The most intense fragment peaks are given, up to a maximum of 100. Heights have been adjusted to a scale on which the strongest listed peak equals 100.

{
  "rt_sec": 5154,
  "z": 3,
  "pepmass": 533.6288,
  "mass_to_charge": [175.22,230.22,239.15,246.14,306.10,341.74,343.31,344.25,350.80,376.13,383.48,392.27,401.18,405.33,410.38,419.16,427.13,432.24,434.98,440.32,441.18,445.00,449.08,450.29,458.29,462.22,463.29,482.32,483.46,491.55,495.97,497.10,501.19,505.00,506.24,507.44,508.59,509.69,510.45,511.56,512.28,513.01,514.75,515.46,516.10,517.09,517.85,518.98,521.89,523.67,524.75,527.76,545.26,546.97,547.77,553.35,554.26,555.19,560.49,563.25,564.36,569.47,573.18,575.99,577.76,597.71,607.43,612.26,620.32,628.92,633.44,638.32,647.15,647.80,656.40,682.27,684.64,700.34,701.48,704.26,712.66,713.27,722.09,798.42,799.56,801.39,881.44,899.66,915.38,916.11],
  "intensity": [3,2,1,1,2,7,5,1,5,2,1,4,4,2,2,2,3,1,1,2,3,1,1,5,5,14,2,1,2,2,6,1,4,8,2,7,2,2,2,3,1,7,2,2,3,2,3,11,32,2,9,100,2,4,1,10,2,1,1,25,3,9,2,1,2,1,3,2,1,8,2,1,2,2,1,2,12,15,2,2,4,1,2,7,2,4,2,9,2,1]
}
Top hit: (+229.16)-LPLMNTHTGVMR, probability 0.99
Chemical formula: C66[13C]4H120N19[15N]O18S2; Theoretical neutral mass: 1597.8635 Da; Precursor mass error: +0.6 ppm; Bonds covered: 8 of 11; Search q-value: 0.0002; From protein: Importin subunit alpha (PAPYR_3162, A0ABQ8UMY3); Neutral mass: 1597.865 Da; Stretches of unproven order: P2-L3, G9-M11
Ions assigned: y1 175.22, b1 343.31, y6++ 350.80, y7++ 401.18, b6++ 450.29, y8++ 458.29, y4 462.22, y4 iso1 463.29, b7++ 518.98, parent-H2O+++ 527.76, b3 553.35, b3 iso1 554.26, y5 563.25, y5 iso1 564.36, b8++ 569.47, y11++ 628.92, y6 700.34, y6 iso1 701.48, b5 798.42, b5 iso1 799.56, y7 801.39, b6 899.66

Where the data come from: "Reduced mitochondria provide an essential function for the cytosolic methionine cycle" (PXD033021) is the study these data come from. The sample analysed here came from Paratrimastix pyriformis. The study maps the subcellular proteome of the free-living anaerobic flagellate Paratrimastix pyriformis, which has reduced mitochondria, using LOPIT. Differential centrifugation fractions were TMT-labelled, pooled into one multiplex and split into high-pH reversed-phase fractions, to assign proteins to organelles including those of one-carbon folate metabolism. The sample: material: cells; tmt channels: differential centrifugation subcellular fractions (LOPIT). Proteins were cut into peptides with trypsin. MS2 spectra: CID, acquired on Orbitrap Fusion. The fragment scans are low resolution (about ±0.5 m/z).